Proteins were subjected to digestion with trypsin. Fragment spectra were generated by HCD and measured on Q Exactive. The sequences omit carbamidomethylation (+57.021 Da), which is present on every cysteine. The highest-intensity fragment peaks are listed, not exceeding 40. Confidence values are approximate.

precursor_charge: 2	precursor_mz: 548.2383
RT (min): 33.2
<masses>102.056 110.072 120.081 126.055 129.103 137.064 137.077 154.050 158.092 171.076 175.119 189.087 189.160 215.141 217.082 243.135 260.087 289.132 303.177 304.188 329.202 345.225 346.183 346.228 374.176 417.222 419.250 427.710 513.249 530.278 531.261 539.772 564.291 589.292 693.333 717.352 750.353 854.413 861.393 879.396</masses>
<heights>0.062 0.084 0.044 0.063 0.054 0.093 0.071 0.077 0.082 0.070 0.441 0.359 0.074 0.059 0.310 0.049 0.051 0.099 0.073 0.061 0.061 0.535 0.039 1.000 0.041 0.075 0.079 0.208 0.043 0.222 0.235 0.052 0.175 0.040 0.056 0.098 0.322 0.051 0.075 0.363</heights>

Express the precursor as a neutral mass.
The m/z less the proton mass (1.00728), all multiplied by 2, is 1094.462 Da.

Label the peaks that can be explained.
175.119,y1 +R
303.177,y3 +GA
417.222,y4 +N
564.291,y5 +F
693.333,y6 +E
750.353,y7 +G
879.396,y8 +E
217.082,b2 +SE
158.092,y1-NH3
861.393,y8-H2O
189.087,a2
102.056,imm. E
120.081,imm. F

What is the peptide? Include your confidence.
SEEGEFNGAR
Confidence: 0.99
Runners-up: -

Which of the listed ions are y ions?
y1, y3, y4, y5, y6, y7 and y8.

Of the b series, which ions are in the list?
b2.

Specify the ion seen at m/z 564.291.
Ion: y5. m/z: 564.291. Corresponds to the last 5 residues (FNGAR), charge 1+.